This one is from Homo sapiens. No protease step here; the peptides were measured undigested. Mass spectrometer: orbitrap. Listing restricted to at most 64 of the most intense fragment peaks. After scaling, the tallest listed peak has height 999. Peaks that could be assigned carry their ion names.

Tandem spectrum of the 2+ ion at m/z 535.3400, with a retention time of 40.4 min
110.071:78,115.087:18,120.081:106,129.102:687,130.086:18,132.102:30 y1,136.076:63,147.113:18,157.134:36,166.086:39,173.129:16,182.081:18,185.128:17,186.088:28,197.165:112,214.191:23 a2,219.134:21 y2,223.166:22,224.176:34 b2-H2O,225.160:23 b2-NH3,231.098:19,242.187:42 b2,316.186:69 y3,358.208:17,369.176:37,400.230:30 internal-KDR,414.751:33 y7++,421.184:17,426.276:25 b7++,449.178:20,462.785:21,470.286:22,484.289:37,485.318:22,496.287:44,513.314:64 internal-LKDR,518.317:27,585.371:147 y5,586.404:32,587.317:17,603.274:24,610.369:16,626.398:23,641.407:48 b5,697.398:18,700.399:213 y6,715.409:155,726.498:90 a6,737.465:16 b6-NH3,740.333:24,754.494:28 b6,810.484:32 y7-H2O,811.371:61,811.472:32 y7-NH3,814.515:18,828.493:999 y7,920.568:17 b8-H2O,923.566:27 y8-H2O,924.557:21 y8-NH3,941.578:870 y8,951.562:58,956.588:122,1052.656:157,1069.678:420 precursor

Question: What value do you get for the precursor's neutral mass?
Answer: First m/z − 1.00728, then × 2: 1068.665 Da.

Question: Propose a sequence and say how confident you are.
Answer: KLKDRLPSI
Chance of being right: 99%
Other contenders: none close

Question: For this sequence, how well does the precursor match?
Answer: Expected m/z 535.3400; deviation -0.1 ppm.

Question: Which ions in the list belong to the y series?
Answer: y1, y2, y3, y5, y6, y7 and y8.